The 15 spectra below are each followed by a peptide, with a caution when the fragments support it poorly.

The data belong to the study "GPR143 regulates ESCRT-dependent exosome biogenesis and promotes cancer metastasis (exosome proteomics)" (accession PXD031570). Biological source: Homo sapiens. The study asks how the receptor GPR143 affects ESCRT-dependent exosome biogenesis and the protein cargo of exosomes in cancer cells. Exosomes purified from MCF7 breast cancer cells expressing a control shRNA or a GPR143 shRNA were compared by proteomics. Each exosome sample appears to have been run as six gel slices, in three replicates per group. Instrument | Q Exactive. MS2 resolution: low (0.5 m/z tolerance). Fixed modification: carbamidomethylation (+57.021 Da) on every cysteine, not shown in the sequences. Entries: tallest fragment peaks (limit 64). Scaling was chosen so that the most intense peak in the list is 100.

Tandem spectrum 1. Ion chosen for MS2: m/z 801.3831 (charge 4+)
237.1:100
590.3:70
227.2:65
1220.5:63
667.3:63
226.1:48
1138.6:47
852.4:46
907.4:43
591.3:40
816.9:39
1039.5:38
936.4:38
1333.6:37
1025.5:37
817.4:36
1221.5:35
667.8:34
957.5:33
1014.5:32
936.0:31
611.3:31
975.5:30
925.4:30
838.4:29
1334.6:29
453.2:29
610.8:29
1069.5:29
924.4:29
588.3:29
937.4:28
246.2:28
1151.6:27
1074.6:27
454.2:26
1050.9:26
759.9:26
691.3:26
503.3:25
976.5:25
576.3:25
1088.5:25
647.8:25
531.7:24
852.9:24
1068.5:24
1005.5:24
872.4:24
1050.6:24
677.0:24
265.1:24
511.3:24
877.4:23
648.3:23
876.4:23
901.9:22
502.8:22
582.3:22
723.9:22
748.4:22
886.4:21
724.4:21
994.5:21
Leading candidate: none found

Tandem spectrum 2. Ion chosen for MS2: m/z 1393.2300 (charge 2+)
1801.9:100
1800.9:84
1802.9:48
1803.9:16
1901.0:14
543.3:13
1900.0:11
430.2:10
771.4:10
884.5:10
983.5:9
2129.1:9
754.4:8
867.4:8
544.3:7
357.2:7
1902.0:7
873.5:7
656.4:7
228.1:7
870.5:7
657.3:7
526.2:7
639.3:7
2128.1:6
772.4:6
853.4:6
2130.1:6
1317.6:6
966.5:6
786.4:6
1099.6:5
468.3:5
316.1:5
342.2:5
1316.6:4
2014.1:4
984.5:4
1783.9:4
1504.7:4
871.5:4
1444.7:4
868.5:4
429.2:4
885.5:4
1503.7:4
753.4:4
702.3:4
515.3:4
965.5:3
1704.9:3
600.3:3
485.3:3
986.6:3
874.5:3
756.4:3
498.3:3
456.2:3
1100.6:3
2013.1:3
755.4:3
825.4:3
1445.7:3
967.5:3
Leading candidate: no reliable match

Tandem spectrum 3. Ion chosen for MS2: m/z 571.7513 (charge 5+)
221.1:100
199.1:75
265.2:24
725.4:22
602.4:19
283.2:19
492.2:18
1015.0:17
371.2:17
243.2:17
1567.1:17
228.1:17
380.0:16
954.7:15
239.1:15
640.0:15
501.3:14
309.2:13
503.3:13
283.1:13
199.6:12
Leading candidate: unknown

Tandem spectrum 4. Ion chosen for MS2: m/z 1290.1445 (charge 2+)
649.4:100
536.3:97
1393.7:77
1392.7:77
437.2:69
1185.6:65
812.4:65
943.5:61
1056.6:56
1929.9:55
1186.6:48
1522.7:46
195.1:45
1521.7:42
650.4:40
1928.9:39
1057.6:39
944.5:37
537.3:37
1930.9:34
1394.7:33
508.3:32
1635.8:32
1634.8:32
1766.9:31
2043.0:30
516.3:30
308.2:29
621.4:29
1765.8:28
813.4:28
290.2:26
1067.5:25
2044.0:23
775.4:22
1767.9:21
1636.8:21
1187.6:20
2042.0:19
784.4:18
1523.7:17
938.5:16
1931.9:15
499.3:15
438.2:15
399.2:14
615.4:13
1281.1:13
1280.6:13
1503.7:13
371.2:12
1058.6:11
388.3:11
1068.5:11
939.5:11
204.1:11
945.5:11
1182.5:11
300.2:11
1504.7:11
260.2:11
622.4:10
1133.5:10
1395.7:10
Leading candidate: no peptide assigned

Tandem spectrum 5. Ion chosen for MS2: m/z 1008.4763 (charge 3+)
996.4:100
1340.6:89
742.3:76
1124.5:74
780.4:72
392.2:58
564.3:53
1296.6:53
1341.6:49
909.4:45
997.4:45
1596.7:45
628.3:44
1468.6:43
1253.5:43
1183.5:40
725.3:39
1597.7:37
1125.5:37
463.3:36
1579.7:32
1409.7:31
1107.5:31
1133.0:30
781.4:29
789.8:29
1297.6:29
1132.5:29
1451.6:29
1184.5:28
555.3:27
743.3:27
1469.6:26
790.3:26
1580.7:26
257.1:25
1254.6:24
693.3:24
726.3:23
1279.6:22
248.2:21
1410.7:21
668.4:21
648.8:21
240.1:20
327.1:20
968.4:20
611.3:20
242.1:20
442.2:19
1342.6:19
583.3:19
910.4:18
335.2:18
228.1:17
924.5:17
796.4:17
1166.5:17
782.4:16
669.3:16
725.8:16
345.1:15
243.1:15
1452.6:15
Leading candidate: unassigned

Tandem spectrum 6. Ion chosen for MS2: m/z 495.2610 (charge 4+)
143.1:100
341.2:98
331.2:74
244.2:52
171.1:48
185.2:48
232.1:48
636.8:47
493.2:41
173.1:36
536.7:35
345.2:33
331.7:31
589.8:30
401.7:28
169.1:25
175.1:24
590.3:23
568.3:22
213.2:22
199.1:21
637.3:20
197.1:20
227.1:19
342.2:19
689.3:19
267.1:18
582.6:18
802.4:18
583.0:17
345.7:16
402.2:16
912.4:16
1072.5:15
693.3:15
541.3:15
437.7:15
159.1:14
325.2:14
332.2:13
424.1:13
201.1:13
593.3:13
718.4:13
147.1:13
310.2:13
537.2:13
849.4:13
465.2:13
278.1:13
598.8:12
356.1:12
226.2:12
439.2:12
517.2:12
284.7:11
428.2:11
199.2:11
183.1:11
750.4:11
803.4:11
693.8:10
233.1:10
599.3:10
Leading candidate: unknown

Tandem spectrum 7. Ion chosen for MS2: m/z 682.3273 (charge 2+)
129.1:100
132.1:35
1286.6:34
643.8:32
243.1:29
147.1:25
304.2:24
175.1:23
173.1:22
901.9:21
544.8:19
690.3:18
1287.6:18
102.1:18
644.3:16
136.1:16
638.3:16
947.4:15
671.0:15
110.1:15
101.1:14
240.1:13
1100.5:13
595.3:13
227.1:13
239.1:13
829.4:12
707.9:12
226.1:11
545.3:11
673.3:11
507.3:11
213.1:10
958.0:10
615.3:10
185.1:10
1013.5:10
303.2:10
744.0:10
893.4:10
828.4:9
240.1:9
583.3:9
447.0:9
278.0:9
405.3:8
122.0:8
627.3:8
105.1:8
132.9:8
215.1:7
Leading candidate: no peptide assigned

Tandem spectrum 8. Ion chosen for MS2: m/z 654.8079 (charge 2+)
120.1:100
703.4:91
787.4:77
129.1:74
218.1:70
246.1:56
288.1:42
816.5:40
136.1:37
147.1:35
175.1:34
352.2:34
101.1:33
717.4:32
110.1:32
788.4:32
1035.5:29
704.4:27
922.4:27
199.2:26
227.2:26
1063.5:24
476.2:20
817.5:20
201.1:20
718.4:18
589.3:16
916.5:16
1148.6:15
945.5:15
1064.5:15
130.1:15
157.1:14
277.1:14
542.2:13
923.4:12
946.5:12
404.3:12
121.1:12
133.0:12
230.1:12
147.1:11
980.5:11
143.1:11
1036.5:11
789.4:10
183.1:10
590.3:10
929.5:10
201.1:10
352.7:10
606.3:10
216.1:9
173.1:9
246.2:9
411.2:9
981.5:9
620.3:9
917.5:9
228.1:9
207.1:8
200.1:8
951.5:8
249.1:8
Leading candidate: not identified

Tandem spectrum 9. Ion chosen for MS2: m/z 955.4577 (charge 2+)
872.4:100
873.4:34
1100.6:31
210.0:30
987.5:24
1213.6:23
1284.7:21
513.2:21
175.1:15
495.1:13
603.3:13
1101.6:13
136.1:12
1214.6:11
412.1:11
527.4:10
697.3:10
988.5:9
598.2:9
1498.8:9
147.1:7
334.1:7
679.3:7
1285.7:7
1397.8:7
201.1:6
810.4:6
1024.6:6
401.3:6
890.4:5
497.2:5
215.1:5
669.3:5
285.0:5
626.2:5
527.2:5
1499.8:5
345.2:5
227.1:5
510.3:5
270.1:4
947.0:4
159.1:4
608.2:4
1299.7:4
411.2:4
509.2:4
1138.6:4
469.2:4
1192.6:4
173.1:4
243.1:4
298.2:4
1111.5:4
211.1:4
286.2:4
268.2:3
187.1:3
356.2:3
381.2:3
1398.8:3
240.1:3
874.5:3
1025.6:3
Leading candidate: (+42.01)-VQKDPSIKPVT(+79.97)PSPS(+79.97)K (confidence 45%); (+42.01)-VQKDPS(+79.97)IKPVTPSPS(+79.97)K (confidence 40%)
Protein: Inactive tyrosine-protein kinase PEAK1 (PEAK1, Q9H792) | Organism: Homo sapiens
Assigned peaks, assuming the first: y1 (147.1) | b2 (270.1) | b3-NH3 (381.2) | y3 (411.2) | b4-H2O (495.1) | y5-H3PO4 (497.2) | b4 (513.2) | a6 (669.3) | b6-H2O (679.3) | b6 (697.3) | b7 (810.4) | y9 (1100.6) | y9 isotope (1101.6) | y10 (1213.6) | y10 isotope (1214.6) | y12-H3PO4 (1299.7) | y12 (1397.8) | y12 isotope (1398.8) | b14-H3PO4 (1498.8)

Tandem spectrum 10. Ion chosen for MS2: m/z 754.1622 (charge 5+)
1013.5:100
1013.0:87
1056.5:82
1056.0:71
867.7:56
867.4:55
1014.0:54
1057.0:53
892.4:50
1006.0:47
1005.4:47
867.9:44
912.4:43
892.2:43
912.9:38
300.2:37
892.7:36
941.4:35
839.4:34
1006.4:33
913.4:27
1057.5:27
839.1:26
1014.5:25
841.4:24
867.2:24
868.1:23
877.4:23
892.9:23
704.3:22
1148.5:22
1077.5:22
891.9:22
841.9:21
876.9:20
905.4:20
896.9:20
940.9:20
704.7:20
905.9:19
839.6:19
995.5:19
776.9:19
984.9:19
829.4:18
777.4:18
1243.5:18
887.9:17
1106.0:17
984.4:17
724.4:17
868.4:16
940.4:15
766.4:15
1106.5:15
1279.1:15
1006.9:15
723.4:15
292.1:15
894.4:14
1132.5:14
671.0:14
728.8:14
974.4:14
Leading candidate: no peptide assigned

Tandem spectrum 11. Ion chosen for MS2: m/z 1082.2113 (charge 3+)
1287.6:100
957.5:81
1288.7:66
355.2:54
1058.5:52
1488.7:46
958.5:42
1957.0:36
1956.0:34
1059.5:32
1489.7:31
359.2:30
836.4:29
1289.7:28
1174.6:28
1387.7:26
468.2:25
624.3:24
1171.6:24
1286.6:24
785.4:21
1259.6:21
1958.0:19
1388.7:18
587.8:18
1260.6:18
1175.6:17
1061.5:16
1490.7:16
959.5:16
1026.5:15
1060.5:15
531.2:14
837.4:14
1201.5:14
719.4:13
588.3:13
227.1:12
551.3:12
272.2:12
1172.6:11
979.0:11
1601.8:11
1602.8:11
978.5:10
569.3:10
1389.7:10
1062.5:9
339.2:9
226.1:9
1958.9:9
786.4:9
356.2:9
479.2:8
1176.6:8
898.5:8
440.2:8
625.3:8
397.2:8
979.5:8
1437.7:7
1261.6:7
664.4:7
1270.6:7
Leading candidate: unknown

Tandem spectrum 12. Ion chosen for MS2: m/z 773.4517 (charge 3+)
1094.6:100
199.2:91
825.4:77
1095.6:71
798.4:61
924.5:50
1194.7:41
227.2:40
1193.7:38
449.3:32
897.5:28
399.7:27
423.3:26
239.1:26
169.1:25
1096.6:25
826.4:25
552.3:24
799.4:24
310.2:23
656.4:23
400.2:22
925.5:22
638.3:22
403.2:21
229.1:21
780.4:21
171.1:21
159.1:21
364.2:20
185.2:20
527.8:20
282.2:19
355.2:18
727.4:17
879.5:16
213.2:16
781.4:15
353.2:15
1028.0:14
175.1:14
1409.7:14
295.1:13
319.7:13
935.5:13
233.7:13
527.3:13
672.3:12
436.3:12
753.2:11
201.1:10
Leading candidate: no reliable match

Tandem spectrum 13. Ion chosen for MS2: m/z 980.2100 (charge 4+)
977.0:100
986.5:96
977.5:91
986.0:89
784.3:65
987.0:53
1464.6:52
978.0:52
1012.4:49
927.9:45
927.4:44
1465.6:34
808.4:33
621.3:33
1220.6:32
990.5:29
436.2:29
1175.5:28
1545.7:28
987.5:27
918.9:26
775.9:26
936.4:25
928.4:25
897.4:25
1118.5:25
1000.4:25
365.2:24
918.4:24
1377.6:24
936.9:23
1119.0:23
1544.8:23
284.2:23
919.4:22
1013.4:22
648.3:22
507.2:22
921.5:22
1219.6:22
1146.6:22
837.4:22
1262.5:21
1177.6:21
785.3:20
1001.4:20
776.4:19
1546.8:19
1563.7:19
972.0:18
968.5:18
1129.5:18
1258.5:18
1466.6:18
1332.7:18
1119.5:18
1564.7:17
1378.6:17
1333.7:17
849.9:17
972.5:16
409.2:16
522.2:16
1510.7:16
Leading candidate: unassigned

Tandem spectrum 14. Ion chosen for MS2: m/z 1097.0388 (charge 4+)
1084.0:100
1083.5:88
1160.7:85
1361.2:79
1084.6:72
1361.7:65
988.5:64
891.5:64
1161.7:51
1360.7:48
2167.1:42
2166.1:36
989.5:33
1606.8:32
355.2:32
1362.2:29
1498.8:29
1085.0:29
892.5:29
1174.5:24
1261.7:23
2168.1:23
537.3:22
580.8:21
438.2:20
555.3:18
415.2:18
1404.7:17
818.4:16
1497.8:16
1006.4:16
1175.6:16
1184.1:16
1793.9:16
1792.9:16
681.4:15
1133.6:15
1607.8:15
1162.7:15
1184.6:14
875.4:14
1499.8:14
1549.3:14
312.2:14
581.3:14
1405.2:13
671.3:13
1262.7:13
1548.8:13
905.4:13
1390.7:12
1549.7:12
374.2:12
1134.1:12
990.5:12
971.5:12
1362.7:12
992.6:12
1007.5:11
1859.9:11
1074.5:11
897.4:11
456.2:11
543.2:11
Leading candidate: unknown

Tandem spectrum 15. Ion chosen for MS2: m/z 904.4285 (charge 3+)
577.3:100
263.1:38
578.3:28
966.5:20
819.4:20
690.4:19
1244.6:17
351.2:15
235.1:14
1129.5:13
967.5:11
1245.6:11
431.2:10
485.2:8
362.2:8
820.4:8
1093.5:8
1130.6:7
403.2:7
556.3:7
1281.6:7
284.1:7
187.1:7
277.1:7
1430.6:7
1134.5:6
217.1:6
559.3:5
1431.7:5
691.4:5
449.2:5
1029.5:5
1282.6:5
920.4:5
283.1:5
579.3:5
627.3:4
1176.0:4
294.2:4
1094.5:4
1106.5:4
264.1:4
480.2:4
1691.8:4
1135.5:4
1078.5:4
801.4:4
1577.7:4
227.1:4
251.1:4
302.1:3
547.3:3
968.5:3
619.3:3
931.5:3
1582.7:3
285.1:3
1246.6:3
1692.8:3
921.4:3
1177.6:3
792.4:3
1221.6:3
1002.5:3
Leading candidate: unknown